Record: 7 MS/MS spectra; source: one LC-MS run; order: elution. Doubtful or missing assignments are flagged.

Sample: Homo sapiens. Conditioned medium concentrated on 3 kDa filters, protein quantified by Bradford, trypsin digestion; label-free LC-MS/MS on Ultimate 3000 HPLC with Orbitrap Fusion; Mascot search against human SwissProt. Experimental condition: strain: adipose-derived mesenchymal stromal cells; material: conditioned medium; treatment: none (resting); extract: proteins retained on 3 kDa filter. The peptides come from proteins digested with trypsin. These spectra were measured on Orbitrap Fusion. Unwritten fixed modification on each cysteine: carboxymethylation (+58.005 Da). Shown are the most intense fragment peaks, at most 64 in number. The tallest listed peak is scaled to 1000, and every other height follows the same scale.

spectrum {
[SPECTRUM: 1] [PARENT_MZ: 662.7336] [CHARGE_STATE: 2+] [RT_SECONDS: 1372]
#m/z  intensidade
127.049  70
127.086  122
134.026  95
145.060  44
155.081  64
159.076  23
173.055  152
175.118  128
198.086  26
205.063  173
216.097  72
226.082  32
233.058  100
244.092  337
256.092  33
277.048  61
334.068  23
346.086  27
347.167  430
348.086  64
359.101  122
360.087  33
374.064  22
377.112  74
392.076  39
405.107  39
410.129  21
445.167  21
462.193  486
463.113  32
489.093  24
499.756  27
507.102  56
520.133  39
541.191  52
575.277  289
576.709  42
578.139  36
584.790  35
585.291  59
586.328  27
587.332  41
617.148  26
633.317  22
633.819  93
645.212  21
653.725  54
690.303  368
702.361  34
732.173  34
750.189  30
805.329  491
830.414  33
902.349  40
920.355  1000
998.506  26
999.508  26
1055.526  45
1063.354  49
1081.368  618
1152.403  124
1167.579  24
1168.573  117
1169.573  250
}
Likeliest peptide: GDACDDDIDGDR - very high, 99%
Intensity explained: 78%; Protein's organism: Homo sapiens
Assigned peaks: 920.36 y8 | 1081.37 y9 | 805.33 y7 | 462.19 y4 | 347.17 y3 | 690.30 y6 | 244.09 b3 | 575.28 y5 | 205.06 internal AC-CO | 173.06 b2 | 175.12 y1 | 1152.40 y10 | 233.06 internal AC | 377.11 a4 | 216.10 a3 | 348.09 internal DAC | 277.05 internal CD | 507.10 internal CDDD | 653.73 precursor-H2O++ | 541.19 y9++ | 1063.35 y9-H2O | 145.06 a2 | 576.71 y10++ | 902.35 y8-H2O | 392.08 internal CDD | 520.13 b5 | 405.11 b4 | 732.17 b7-H2O | 226.08 b3-H2O | 463.11 internal DACD | 750.19 b7 | 346.09 internal DDD | 617.15 b6-H2O | 445.17 y4-NH3

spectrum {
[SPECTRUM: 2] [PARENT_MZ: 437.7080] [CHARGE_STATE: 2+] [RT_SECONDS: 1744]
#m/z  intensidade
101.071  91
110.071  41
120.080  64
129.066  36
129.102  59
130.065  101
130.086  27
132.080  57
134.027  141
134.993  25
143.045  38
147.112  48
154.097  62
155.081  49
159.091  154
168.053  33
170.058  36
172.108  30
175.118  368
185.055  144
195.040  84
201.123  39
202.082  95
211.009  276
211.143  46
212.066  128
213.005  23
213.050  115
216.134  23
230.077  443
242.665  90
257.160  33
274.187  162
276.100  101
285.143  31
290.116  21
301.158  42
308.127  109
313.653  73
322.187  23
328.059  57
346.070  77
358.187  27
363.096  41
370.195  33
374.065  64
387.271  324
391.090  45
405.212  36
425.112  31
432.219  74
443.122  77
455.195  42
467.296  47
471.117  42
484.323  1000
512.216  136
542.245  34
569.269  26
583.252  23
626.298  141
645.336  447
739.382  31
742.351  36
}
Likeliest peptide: DNCPLVR - very high, 98%
Intensity explained: 55%; Protein's organism: Homo sapiens
Assigned peaks: 484.32 y4 | 645.34 y5 | 230.08 b2 | 175.12 y1 | 387.27 y3 | 274.19 y2 | 212.07 b2-H2O | 213.05 b2-NH3 | 202.08 a2 | 242.67 y4++ | 374.07 b3-NH3 | 467.30 y4-NH3 | 211.14 internal PL | 391.09 b3 | 471.12 b4-NH3 | 363.10 a3 | 742.35 y6-NH3 | 257.16 y2-NH3

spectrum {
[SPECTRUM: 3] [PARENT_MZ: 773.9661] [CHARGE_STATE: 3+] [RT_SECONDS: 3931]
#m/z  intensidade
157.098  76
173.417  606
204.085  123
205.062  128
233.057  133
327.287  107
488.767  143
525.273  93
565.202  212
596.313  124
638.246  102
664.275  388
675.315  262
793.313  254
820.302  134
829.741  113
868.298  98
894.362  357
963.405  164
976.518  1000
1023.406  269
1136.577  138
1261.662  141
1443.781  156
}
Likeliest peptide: CALEDETYADGAETEVDCNR - high, 90%
Intensity explained: 35%; Protein's organism: Homo sapiens
Assigned peaks: 664.28 y5 | 894.36 y7 | 1023.41 y8 | 793.31 y6 | 565.20 y4 | 820.30 b7 | 233.06 b2 | 205.06 a2

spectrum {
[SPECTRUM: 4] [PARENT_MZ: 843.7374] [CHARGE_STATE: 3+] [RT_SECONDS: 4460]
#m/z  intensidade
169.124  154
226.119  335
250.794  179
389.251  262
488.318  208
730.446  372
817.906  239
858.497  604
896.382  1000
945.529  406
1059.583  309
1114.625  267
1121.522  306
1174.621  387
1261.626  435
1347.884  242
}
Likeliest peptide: VHAASWDEPQFSDNSGAELVITR - high, 90%
Intensity explained: 81%; Protein's organism: Homo sapiens
Assigned peaks: 896.38 b8 | 858.50 y8 | 1261.63 y12 | 945.53 y9 | 1174.62 y11 | 730.45 y6 | 226.12 internal PQ | 1059.58 y10 | 1121.52 b10 | 389.25 y3 | 488.32 y4

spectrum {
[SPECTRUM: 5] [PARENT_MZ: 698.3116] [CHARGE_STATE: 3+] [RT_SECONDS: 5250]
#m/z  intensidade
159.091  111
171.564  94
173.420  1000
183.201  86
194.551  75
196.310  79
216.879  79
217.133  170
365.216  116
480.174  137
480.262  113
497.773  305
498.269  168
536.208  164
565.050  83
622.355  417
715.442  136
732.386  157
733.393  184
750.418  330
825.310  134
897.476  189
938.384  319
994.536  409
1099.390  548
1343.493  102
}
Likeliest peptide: GWGPHCEICPFQGTVAFK - high, 90%
Intensity explained: 55%; Protein's organism: Homo sapiens
Assigned peaks: 1099.39 b9 | 622.36 y6 | 994.54 y9 | 750.42 y7 | 938.38 b8 | 497.77 y9++ | 897.48 y8 | 733.39 y7-NH3 | 825.31 b7 | 365.22 y3 | 159.09 imm. W | 1343.49 b11

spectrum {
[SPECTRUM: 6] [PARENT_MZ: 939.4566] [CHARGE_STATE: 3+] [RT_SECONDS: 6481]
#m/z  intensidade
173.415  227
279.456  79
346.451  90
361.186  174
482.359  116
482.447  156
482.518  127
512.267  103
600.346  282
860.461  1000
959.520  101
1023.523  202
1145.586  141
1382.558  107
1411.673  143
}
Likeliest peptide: LLQEGQALEYVCPSGFYPYPVQTR - low, 60%
Assigned peaks: 860.46 y7 | 600.35 y5 | 1023.52 y8 | 1145.59 b10 | 512.27 y8++

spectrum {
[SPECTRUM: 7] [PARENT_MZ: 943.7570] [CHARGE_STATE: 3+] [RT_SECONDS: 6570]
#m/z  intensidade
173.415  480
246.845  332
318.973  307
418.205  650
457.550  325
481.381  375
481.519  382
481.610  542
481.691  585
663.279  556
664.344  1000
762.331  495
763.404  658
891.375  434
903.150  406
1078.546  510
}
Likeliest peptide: REDFDVEAADSAGNCLDSLVFVAGDR - high, 90%
Intensity explained: 54%; Protein's organism: Homo sapiens
Assigned peaks: 664.34 y6 | 763.40 y7 | 418.21 y4 | 663.28 b5 | 1078.55 y10 | 762.33 b6 | 891.38 b7